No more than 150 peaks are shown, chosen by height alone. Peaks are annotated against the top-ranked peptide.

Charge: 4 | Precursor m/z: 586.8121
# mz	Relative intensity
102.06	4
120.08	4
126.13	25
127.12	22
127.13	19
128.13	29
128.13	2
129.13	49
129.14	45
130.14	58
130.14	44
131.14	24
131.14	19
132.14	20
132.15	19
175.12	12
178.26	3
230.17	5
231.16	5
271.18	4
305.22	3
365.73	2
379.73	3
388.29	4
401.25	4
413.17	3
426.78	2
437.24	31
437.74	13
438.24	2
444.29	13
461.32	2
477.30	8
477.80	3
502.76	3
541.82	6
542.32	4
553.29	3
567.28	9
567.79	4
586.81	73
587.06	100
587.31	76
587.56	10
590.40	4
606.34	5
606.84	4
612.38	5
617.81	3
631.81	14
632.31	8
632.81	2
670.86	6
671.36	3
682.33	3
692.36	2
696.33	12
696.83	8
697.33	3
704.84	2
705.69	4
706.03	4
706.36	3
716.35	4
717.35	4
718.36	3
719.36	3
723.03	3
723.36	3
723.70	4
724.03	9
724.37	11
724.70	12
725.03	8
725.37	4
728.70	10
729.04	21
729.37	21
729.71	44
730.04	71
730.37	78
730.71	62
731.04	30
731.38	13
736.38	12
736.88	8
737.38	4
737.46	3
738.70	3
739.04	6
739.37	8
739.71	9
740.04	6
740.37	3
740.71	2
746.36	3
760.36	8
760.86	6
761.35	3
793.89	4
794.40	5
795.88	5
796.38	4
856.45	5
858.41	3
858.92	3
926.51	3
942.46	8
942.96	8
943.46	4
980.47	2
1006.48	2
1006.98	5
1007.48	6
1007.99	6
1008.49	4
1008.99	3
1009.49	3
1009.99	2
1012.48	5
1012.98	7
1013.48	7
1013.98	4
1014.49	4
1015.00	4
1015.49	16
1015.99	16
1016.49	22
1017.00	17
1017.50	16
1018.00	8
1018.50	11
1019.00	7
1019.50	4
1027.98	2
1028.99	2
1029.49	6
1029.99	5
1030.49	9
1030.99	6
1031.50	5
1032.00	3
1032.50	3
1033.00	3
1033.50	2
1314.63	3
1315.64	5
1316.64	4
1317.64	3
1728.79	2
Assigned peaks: 175.12 (y1 +R); 477.30 (y5(2+)); 541.82 (y6(2+) +E); 606.34 (y7(2+) +E); 670.86 (y8(2+) +E); 736.38 (y9(2+) +M); 793.89 (y10(2+) +D); 858.41 (y11(2+) +E); 942.46 (y13(2+) +PA); 461.32 (b1 +(tmtpro)-R); 231.16 (b1(2+)); 379.73 (b4(2+) +PAE); 437.24 (b5(2+) +D); 502.76 (b6(2+) +M); 567.28 (b7(2+) +E); 631.81 (b8(2+) +E); 696.33 (b9(2+) +E); 760.36 (b10(2+) +Q); 795.88 (b11(2+) +A); 590.40 (y2-NH3); 737.46 (y3-NH3); 271.18 (b2-NH3(2+)); 612.38 (b3-NH3); 856.45 (b5-NH3); 586.81 (parent(4+)); 413.17 (int(PAED)); 102.06 (immonium E); 120.08 (immonium F); 305.22 (whole tag); 126.13 (reporter); 127.12 (reporter); 127.13 (reporter); 128.13 (reporter); 128.13 (reporter); 129.13 (reporter); 129.14 (reporter); 130.14 (reporter); 130.14 (reporter); 131.14 (reporter); 131.14 (reporter); 132.14 (reporter); 132.15 (reporter); 437.74 (b5(2+) 13C); 438.24 (b5(2+) 13C2); 477.80 (y5(2+) 13C); 542.32 (y6(2+) 13C); 567.79 (b7(2+) 13C); 587.06 (parent(4+) 13C); 587.31 (parent(4+) 13C2); 587.56 (parent(4+) 13C3); 606.84 (y7(2+) 13C); 632.31 (b8(2+) 13C); 632.81 (b8(2+) 13C2); 671.36 (y8(2+) 13C); 696.83 (b9(2+) 13C); 697.33 (b9(2+) 13C2); 736.88 (y9(2+) 13C); 737.38 (y9(2+) 13C2); 760.86 (b10(2+) 13C); 794.40 (y10(2+) 13C); 796.38 (b11(2+) 13C); 858.92 (y11(2+) 13C); 942.96 (y13(2+) 13C); 943.46 (y13(2+) 13C2)
Peptide candidates: {"(tmtpro)-RPAEDMEEEQAFK(tmtpro)R": "very high, 99%"}
Chemical formula: C88[13C]14H164N24[15N]4O32S
Share of listed intensity explained: 55%
Cleavages seen: 11 of 13
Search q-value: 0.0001
Stretches of unproven order: P2-A3, F12-K13

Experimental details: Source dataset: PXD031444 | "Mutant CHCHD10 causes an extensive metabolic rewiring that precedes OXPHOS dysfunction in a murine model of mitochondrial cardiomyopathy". Organism of origin: Mus musculus. The sample: material: heart. Peptides were produced with trypsin as the protease. The mass spectrometer used was Orbitrap Fusion Lumos, with HCD as the fragmentation method.